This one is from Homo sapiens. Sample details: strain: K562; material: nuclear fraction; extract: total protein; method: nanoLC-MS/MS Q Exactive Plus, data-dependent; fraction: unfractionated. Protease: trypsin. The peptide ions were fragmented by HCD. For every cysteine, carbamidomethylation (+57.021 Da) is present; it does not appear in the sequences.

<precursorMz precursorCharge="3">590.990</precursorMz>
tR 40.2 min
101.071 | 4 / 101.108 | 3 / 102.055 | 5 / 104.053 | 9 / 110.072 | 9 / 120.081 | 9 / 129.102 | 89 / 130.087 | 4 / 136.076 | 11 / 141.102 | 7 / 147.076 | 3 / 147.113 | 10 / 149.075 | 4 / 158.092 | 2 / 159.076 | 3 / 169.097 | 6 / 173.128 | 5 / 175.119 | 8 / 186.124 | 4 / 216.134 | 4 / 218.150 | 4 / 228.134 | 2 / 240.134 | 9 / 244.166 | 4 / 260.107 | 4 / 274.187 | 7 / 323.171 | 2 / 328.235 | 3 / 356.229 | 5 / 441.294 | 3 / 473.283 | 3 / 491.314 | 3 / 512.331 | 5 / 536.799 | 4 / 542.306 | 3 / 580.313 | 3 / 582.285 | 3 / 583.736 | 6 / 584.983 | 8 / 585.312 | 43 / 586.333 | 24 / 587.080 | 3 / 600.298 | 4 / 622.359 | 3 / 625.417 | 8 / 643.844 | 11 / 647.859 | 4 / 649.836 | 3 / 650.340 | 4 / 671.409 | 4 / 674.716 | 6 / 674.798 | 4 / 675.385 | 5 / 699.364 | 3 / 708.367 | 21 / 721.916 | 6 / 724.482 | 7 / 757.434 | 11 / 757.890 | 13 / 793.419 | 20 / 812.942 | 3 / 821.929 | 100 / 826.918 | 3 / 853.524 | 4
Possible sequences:
* KGAVEDVISRNEIQGR (confidence 99%)
Modified residues: none | Source protein: NF-kappa-B-repressing factor (NKRF, O15226)
Peak identities: imm(Q) 101.071, a1 101.108, imm(E) 102.055, y1-NH3 158.092, b2-NH3 169.097, y1 175.119, b2 186.124, GAV internal 228.134, b3-NH3 240.134, a4 328.235, b4 356.229, y4 473.283, y9^2 536.799, b6-H2O 582.285, precursor-H2O^3 584.983, b11^2 585.312, y10^2 586.333, b6 600.298, y11^2 643.844, b12^2 649.836, b12^2 M+1 650.340, b7 699.364, y12^2 708.367, y14^2 793.419, y15^2 821.929